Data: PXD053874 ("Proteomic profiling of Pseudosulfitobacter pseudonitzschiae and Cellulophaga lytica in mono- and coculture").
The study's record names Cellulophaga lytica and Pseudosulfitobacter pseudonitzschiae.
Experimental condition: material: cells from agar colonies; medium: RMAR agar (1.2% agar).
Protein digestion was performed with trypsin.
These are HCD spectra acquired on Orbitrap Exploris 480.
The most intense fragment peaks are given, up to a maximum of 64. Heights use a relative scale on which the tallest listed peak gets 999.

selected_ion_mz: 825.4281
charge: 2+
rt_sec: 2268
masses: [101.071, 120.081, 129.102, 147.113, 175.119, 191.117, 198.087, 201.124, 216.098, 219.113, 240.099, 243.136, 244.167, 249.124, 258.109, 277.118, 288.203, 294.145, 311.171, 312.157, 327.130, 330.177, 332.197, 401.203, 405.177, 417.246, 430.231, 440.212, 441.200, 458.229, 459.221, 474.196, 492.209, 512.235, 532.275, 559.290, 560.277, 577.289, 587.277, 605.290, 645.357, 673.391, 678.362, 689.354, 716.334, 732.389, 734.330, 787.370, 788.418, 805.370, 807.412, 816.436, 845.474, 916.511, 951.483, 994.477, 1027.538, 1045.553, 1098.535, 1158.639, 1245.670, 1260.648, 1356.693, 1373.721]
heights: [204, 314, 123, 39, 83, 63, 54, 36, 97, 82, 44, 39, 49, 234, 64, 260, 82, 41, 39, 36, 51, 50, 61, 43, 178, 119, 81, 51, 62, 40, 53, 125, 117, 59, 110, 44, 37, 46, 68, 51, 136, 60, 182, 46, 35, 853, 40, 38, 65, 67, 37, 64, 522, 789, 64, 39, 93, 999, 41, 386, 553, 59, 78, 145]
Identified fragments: 101.071 -> Q immonium, 120.081 -> F immonium, 175.119 -> y1, 198.087 -> int(QS-H2O), 201.124 -> int(SL), 216.098 -> int(QS), 240.099 -> int(EQ-H2O), 243.136 -> int(LE), 249.124 -> a2, 258.109 -> int(EQ), 277.118 -> b2, 288.203 -> y2, 401.203 -> int(SLEA), 405.177 -> b3, 417.246 -> y3, 474.196 -> b4-H2O, 492.209 -> b4, 532.275 -> y4, 587.277 -> b5-H2O, 605.290 -> b5, 645.357 -> y5, 678.362 -> y12-H2O 2+, 732.389 -> y6, 734.330 -> b6, 787.370 -> b7-H2O, 805.370 -> b7, 845.474 -> y7, 916.511 -> y8, 1027.538 -> y9-H2O, 1045.553 -> y9, 1158.639 -> y10, 1245.670 -> y11, 1356.693 -> y12-NH3, 1373.721 -> y12
ID: FEQSLEAISLDELR
Reliability: 99%
Formula: C72H116N18O26 | Mass error: +6.6 ppm | Explained intensity: 82% | From protein: Protein translocase subunit SecA (secA, F0RFD6) | Protein's organism: Cellulophaga lytica | Measured neutral mass: 1648.842 Da | Specificity: one end was not made by the enzyme